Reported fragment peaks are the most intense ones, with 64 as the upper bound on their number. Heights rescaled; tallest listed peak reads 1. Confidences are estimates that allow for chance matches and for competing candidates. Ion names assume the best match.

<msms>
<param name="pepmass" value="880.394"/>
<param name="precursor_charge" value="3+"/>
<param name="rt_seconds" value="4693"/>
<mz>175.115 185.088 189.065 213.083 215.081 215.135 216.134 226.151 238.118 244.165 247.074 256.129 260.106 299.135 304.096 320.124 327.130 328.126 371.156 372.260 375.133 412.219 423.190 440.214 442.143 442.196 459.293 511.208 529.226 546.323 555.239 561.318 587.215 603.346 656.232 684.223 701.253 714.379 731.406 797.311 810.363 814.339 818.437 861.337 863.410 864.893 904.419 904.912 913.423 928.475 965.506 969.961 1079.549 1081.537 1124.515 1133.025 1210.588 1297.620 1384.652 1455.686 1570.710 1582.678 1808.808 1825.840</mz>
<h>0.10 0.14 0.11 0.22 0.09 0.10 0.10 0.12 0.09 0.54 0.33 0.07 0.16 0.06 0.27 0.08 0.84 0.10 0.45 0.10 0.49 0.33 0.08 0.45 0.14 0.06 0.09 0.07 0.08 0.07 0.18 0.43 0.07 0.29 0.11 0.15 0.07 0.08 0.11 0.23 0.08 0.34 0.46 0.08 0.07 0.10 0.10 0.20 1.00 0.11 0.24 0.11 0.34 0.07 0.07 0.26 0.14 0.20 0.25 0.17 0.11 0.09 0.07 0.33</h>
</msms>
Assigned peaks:
244.165  y2 +PK
372.260  y3 +K
459.293  y4 +S
546.323  y5 +S
603.346  y6 +G
731.406  y7 +Q
818.437  y8 +S
965.506  y9 +F
1079.549  y10 +N
1210.588  y11 +M
1297.620  y12 +S
1384.652  y13 +S
1455.686  y14 +A
1570.710  y15 +D
864.893  y17^2+ +SA
1825.840  y18 +P
913.423  y18^2+
969.961  y19^2+ +L
1133.025  y22^2+ +PDN
260.106  b3 +AGM
375.133  b4 +D
587.215  b6 +PD
701.253  b7 +N
814.339  b8 +L
714.379  y7-NH3
1808.808  y18-NH3
904.419  y18-H2O^2+
904.912  y18-NH3^2+
1124.515  y22-NH3^2+
684.223  b7-NH3
797.311  b8-NH3
216.134  internal SK
238.118  internal PSA-H2O
247.074  internal MD
256.129  internal PSA
304.096  internal GMD
327.130  internal PDN
371.156  internal PSAD
412.219  internal NLPS
440.214  internal PDNL
442.196  internal PSADA
529.226  internal PSADAS
Interpretation: AGMDPDNLPSADASSMNFSQGSSKPK (confidence 99%)
PTMs: none
Chemical formula: C108H171N31O42S2
Calculated mass: 2638.1639 Da
Explained intensity: 79%
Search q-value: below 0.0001
Protein: Uncharacterized protein (SPO1964, Q5LS06)
Position in protein: 263-288

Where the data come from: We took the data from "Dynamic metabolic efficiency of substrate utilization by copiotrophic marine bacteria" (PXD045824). Species in the dataset: Alteromonas macleodii and Ruegeria pomeroyi DSS-3. Sample details: strain: DSS-3; material: cells; medium: glucose + acetate. Cleavage enzyme: trypsin. Mass spectrometer used: Orbitrap Fusion.